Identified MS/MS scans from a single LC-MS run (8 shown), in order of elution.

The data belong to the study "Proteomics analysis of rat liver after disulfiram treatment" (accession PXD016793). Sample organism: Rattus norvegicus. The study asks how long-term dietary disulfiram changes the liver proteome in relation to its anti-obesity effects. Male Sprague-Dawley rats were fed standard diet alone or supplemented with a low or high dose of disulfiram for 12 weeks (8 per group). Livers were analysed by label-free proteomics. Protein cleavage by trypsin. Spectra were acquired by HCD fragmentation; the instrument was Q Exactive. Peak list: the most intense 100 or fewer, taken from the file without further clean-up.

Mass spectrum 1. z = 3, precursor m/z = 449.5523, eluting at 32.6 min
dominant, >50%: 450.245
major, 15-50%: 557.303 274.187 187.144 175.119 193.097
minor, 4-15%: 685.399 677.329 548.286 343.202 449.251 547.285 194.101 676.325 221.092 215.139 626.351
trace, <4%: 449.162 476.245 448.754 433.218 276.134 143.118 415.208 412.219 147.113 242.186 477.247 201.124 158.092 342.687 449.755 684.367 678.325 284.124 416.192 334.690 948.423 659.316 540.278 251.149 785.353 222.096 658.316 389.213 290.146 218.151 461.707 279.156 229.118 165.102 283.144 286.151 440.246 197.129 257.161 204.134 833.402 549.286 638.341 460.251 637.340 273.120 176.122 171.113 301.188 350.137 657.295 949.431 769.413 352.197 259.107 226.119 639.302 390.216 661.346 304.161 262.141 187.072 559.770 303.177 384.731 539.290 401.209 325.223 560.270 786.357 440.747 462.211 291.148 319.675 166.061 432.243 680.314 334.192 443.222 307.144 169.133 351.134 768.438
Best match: VEGLDGDGEKEAK
How sure: fairly high, 90%
Elemental formula: C55H91N15O24 | Protein match: Alpha-2-macroglobulin receptor-associated protein (Lrpap1, Q99068) | Position in protein: 101-113 | Organism: Rattus norvegicus | Measured neutral mass: 1345.635 Da
Peak annotations: y1 = 147.113 | a2 = 201.124 | y2 = 218.151 | b2 = 229.118 | y11^2+ = 559.770 | y11^2+ 13C = 560.270 | y6 = 661.346 | y8 = 833.402 | y9 = 948.423 | y9 13C = 949.431
Apparently also in the isolation window: GYEASVDR (2+, m/z 448.71): y1 = 175.119 | b2 = 221.092 | y2 = 290.146 | b3 = 350.137 | y3 = 389.213 | y4 = 476.245 | y5 = 547.285 | y6 = 676.325

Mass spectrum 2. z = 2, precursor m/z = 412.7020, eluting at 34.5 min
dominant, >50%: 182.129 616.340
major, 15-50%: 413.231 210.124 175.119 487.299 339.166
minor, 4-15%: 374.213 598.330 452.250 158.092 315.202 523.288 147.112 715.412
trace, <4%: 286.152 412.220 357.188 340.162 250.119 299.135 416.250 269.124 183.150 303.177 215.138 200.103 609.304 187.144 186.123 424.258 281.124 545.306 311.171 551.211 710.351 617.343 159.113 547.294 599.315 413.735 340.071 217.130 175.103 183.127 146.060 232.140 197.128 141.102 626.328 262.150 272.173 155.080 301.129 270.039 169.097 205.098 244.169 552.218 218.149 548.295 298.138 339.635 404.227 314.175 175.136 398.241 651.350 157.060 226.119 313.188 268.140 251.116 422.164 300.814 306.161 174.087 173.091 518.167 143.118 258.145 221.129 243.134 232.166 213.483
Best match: NYMTPAK
How sure: fairly high, 90%
Elemental formula: C36H57N9O11S | Protein match: Leucine--tRNA ligase, cytoplasmic (Lars1, Q5PPJ6) | Position in protein: 917-923 | Organism: Rattus norvegicus | Measured neutral mass: 823.389 Da
Peak annotations: y1 = 147.112 | y2 = 218.149 | a2 = 250.119 | y3 = 315.202 | y4-18 = 398.241 | y4 = 416.250 | y5 = 547.294 | y5 13C = 548.295 | y6 = 710.351

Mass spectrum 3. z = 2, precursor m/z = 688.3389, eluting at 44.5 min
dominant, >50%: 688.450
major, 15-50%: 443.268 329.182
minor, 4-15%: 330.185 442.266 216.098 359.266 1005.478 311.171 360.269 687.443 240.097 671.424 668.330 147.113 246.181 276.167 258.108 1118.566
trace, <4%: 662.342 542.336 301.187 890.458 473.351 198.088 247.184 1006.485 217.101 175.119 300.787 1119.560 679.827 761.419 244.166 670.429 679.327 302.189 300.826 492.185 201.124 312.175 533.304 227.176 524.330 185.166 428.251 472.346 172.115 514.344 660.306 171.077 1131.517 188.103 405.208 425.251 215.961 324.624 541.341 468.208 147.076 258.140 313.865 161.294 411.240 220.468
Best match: EQLDEVEKETR
How sure: high, 99%
Elemental formula: C56H94N16O24 | Protein match: Intersectin-1 (Itsn1, Q9WVE9) | Position in protein: 583-593 | Organism: Rattus norvegicus | Measured neutral mass: 1374.663 Da
Peak annotations: y1 = 175.119 | b2-18 = 240.097 | b2 = 258.108 | y2 = 276.167 | y3 = 405.208 | b4-18 = 468.208 | y4 = 533.304 | y5 = 662.342 | precursor-18^2+ = 679.327 | precursor-17^2+ = 679.827 | y6 = 761.419 | y7 = 890.458 | y8 = 1005.478 | y8 13C = 1006.485 | y9 = 1118.566 | y9 13C = 1119.560

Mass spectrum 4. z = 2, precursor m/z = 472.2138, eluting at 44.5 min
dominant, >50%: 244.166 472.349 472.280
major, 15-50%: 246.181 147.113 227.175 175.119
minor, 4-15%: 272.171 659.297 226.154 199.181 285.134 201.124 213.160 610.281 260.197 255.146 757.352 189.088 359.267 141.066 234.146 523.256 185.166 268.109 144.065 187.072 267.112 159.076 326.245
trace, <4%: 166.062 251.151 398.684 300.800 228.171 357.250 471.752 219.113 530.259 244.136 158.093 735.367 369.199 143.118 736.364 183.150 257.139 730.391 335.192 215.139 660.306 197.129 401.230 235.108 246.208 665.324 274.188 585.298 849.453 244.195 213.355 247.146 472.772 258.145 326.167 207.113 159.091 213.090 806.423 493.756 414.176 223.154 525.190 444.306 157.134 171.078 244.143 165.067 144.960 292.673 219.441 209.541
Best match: ADFSGMTSK
How sure: fairly high, 90%
Elemental formula: C39H62N10O15S | Protein match: Serpin B12 (Serpinb8, A6JSW1) | Position in protein: 298-306 | Organism: Rattus norvegicus | Measured neutral mass: 942.413 Da
Peak annotations: y1 = 147.113 | a2 = 159.076 | b2 = 187.072 | y2 = 234.146 | y3 = 335.192 | y5 = 523.256 | y6 = 610.281 | y7 = 757.352

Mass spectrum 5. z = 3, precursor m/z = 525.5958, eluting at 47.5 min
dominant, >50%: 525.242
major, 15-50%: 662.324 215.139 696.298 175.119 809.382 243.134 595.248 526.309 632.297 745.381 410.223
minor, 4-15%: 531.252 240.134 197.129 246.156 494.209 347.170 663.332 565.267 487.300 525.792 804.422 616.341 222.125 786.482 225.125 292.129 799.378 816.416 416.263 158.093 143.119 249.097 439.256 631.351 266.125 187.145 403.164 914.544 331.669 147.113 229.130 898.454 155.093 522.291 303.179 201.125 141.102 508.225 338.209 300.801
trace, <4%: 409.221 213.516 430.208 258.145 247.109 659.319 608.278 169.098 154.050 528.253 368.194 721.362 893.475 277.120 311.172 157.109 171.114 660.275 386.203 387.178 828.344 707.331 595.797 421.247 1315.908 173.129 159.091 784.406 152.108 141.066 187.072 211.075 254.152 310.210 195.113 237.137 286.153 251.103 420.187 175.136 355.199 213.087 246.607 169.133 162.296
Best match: EKQYQVHPAFGDR
How sure: high, 99%
Elemental formula: C70H103N21O21 | Protein match: Proline dehydrogenase (Prodh, F1MAR6) | Position in protein: 204-216 | Organism: Rattus norvegicus | Measured neutral mass: 1573.766 Da
Peak annotations: y1-18 = 157.109 | y1-17 = 158.093 | y1 = 175.119 | b2-18 = 240.134 | b2 = 258.145 | y6^2+ = 331.669 | y3 = 347.170 | b3-18 = 368.194 | b3 = 386.203 | QYQ internal = 420.187 | YQVH internal = 528.253 | b4-18 = 531.252 | y5 = 565.267 | y11^2+ = 659.319 | y6 = 662.324 | y6 13C = 663.332 | y7 = 799.378 | y8 = 898.454

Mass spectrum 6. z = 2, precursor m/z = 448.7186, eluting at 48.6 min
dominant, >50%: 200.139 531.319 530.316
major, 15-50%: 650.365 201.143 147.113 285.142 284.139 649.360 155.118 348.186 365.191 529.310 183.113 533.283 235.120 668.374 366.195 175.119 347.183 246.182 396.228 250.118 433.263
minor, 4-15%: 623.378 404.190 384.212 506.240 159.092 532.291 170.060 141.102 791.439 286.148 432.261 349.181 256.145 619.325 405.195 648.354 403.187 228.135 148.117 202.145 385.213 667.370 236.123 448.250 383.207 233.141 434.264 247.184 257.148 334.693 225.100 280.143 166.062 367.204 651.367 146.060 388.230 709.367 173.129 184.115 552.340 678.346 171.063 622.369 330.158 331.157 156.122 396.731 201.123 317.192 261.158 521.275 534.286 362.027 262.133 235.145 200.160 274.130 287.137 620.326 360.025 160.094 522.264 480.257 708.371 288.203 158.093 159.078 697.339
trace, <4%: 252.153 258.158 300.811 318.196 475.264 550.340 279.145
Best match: NYLNMNK
How sure: fairly high, 90%
Elemental formula: C38H61N11O12S | Protein match: Beta-galactoside alpha-2,6-sialyltransferase 1 (St6gal1, P13721) | Position in protein: 112-118 | Organism: Rattus norvegicus | Measured neutral mass: 895.423 Da
Peak annotations: y1 = 147.113 | y1 13C = 148.117 | a2 = 250.118 | y2 = 261.158 | y4 = 506.240 | y5 = 619.325 | y5 13C = 620.326

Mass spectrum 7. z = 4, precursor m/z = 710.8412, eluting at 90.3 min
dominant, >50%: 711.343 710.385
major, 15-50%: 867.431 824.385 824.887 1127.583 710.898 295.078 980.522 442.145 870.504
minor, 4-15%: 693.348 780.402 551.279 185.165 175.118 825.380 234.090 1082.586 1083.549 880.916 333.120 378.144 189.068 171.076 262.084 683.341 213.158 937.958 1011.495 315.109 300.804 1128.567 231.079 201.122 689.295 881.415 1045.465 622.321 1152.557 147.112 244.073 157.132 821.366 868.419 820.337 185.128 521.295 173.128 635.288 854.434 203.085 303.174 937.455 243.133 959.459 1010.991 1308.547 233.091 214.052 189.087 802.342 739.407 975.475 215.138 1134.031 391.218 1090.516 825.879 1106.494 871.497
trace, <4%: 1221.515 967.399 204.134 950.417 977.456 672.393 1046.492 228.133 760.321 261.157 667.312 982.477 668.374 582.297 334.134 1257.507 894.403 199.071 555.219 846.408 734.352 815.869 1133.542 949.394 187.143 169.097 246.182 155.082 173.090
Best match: C(+57.02)TALESSAFLLPHRPDNIESC(+57.02)THGK
How sure: fairly high, 90%
Elemental formula: C120H190N36O40S2 | Protein match: Ectonucleotide pyrophosphatase/phosphodiesterase family member 1 (Enpp1, Q924C3) | Position in protein: 829-853 | Organism: Rattus norvegicus | Measured neutral mass: 2839.336 Da
Peak annotations: y1 = 147.112 | y2 = 204.134 | a2 = 234.090 | b2-18 = 244.073 | b2 = 262.084 | b3-18 = 315.109 | b3 = 333.120 | PHR internal = 391.218 | y6 = 689.295 | b8-18 = 802.342 | y14-17^2+ = 815.869 | b8 = 820.337 | y14^2+ = 824.385 | y14^2+ 13C = 824.887 | y15^2+ = 880.916 | y15^2+ 13C = 881.415 | y16^2+ = 937.455 | y16^2+ 13C = 937.958 | b9-18 = 949.394 | b9 = 967.399 | y17^2+ = 1010.991 | y17^2+ 13C = 1011.495 | y9 = 1045.465 | y20^2+ = 1133.542

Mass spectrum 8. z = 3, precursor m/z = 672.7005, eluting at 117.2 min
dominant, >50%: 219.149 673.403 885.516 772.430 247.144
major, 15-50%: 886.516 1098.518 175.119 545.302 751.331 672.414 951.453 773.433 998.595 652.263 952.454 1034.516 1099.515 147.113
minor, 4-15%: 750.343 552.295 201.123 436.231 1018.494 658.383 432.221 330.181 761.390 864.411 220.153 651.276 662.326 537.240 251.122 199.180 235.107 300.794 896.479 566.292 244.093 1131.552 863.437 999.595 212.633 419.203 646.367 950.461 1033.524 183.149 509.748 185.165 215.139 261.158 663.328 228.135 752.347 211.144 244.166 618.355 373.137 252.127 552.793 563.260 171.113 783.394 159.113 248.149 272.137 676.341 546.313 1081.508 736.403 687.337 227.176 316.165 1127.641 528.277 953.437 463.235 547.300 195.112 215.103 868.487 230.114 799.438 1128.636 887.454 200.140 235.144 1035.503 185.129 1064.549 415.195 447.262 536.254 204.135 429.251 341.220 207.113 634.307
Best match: RDFKVDQEIINIIQER
How sure: high, 99%
Elemental formula: C88H146N26O28 | Protein match: NADH dehydrogenase [ubiquinone] 1 beta subcomplex subunit 10 (Ndufb10, A6HCX0) | Position in protein: 94-109 | Organism: Rattus norvegicus | Measured neutral mass: 2015.080 Da
Peak annotations: y1 = 175.119 | b2 = 272.137 | IIN internal = 341.220 | DQE internal = 373.137 | y3-17 = 415.195 | b3 = 419.203 | y3 = 432.221 | b7-18^2+ = 436.231 | b8^2+ = 509.748 | y4-17 = 528.277 | y4 = 545.302 | b4 = 547.300 | b9^2+ = 566.292 | b5 = 646.367 | y5 = 658.383 | b12^2+ = 736.403 | b6 = 761.390 | y6 = 772.430 | y6 13C = 773.433 | y13^2+ = 799.438 | y7-17 = 868.487 | y7 = 885.516 | y7 13C = 886.516 | y8 = 998.595 | y8 13C = 999.595 | b8 = 1018.494 | y9 = 1127.641 | y9 13C = 1128.636